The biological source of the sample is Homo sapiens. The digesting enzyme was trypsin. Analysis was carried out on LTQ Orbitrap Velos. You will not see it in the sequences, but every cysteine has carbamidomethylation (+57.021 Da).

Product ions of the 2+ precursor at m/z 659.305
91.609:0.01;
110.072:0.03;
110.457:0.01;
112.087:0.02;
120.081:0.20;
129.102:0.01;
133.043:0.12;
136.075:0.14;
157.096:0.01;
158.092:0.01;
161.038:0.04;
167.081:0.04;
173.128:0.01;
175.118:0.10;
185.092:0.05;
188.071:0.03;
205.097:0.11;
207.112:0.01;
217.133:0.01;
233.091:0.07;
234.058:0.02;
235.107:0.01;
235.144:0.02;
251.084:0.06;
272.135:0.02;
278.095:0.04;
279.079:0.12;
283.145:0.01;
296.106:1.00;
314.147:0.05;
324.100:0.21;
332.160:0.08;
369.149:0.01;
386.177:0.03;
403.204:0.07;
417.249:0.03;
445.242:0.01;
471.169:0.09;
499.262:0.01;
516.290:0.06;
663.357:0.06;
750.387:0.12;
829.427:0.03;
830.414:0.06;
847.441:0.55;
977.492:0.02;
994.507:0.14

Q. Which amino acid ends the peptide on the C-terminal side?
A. It is arginine (R).

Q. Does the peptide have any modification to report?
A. No, nothing to report.

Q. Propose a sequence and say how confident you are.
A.
1) CYFPSFLGGNR | 99%

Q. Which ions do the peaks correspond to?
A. 175.118: y1, 403.204: y4, 516.290: y5, 663.357: y6, 750.387: y7, 847.441: y8, 994.507: y9, 324.100: b2, 471.169: b3, 158.092: y1-NH3, 272.135: y2-NH3, 386.177: y4-NH3, 499.262: y5-NH3, 829.427: y8-H2O, 830.414: y8-NH3, 133.043: a1, 296.106: a2, 157.096: int(PS-CO), 167.081: int(PS-H2O), 185.092: int(PS), 207.112: int(SF-CO), 235.107: int(SF), 314.147: int(FPS-H2O), 332.160: int(FPS), 445.242: int(PSFL), 112.087: Imm-R-NH3, 120.081: Imm-F, 136.075: Imm-Y

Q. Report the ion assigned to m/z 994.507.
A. The peak at m/z 994.507 is assigned to y9, which represents the last 9 residues (FPSFLGGNR), charge 1+.

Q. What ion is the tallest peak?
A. m/z 296.106 represents a2, namely the first 2 residues (CY), charge 1+, minus CO.